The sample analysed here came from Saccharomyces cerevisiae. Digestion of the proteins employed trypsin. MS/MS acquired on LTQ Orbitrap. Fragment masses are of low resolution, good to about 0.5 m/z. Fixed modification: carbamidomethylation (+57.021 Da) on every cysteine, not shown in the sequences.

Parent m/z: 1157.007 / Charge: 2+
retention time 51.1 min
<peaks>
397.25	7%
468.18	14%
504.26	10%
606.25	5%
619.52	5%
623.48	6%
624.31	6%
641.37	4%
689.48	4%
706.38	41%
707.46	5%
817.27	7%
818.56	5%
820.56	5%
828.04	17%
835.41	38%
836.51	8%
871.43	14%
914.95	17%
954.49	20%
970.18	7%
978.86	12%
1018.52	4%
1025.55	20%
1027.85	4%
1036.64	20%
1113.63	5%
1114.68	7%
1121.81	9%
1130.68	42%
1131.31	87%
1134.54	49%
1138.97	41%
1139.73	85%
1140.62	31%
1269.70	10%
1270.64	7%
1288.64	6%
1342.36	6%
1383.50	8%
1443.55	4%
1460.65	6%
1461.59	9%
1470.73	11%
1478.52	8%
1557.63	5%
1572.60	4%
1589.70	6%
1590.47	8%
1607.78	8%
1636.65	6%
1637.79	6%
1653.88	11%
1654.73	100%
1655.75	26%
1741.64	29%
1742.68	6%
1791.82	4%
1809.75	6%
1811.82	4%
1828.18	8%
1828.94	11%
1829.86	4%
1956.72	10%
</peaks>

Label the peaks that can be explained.
397.25 (b4-NH3); 468.18 (b5-NH3); 641.37 (b7-H2O); 828.04 (y15^2+); 871.43 (y16^2+); 914.95 (y17^2+); 954.49 (y8); 978.86 (y19^2+); 1025.55 (y9); 1036.64 (y20^2+); 1140.62 (y10); 1269.70 (y11); 1288.64 (b13); 1383.50 (y12); 1470.73 (y13); 1557.63 (y14); 1636.65 (y15-H2O); 1654.73 (y15); 1655.75 (y15 iso1); 1741.64 (y16); 1742.68 (y16 iso1); 1811.82 (y17-NH3); 1828.94 (y17); 1829.86 (y17 iso1); 1956.72 (y19)

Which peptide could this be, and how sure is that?
QIDGASSPSSNEDALESDNNEK[Label:13C(6)] - very strong, 99%

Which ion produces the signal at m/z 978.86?
At m/z 978.86: y19^2+, corresponding to the last 19 residues (GASSPSSNEDALESDNNEK), charge 2+.

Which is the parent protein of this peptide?
Polyamine transporter 3 (TPO3, Q06451), residues 116 to 137.

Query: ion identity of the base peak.
Peak m/z 1654.73 -> y15: the last 15 residues (PSSNEDALESDNNEK), charge 1+.

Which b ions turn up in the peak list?
b13.